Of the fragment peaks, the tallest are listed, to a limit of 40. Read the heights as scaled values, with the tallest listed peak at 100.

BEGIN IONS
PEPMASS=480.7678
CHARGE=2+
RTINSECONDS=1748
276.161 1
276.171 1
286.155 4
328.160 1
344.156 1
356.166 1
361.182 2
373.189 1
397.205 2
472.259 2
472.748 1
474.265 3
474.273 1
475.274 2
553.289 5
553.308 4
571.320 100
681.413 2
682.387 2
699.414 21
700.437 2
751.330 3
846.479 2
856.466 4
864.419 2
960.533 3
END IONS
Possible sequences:
* NFKPLADR - 99%
Formula: C43H69N13O12 | Precursor mass error: +2.3 ppm | Cleavages seen: 5 of 7 | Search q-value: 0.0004 | Protein: Co-chaperonin GroES (groES, A0A3M7L5Y8) | Location: 4-11 | Organism: Chryseobacterium nematophagum | Peptide ends: one end was not made by the enzyme | Order taken from the database: A6-R8
Fragment ions: 571.320 = y5 | 699.414 = y6 | 553.308 = y5-H2O | 474.265 = y4 | 846.479 = y7 | 682.387 = y6-NH3 | 361.182 = y3 | 397.205 = internal-PLAD | 276.171 = internal-FK | 373.189 = b3-NH3 | 344.156 = y3-NH3

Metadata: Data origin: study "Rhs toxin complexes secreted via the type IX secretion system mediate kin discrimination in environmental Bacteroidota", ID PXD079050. Sample: Chryseobacterium nematophagum. Sample details: material: culture supernatant (secreted proteins); time: overnight culture; extract: TCA precipitation. Proteins were proteolysed with trypsin. The mass spectrometer used for acquisition was timsTOF HT.